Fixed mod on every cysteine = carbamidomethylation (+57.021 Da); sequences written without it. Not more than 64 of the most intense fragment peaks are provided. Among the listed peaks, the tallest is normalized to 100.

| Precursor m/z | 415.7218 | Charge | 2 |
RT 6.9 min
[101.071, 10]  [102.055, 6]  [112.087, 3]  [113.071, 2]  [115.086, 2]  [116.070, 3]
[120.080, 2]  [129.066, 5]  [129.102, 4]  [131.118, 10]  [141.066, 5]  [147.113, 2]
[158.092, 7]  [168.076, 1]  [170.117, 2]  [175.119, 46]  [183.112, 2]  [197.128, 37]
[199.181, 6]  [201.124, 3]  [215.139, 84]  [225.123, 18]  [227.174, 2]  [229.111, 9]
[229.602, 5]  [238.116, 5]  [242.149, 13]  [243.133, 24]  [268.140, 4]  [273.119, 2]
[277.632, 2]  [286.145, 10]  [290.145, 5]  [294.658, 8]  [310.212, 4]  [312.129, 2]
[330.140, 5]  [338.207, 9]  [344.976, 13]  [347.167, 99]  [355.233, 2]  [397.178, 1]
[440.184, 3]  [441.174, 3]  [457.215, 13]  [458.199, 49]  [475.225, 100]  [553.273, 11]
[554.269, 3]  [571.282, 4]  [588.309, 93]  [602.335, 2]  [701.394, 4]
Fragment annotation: 175.119: y(1), 290.145: y(2), 347.167: y(3), 475.225: y(4), 238.116: y(4)++, 588.309: y(5), 294.658: y(5)++, 701.394: y(6), 243.133: b(2), 158.092: y(1)-NH3, 273.119: y(2)-NH3, 330.140: y(3)-NH3, 457.215: y(4)-H2O, 458.199: y(4)-NH3, 229.111: y(4)-H2O++, 229.602: y(4)-NH3++, 571.282: y(5)-NH3, 286.145: y(5)-NH3++, 225.123: b(2)-H2O, 338.207: b(3)-H2O, 102.055: a(1), 215.139: a(2), 199.181: internal LL-CO, 227.174: internal LL, 242.149: internal LQ, 355.233: internal LLQ, 101.071: immonium Q, 112.087: immonium R-NH3
Match: ELLQGDR (confidence 99%)
Modified residues: none
Formula: C34H59N11O13
Monoisotopic mass: 829.4294 Da
Error: -0.4 ppm
Matched intensity: 84%
Cleavages seen: 6 of 6
Precursor neutral mass: 829.429 Da
Order taken from the database: none

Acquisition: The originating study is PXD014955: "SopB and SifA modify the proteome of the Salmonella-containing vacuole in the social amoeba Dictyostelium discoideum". Organisms in this study: Dictyostelium discoideum and Salmonella enterica subsp. enterica serovar Typhimurium str. 14028S. Recorded for this sample: fraction: gel slice 4. Cleavage enzyme: trypsin. Tandem mass spectra were obtained on Q Exactive by means of HCD fragmentation.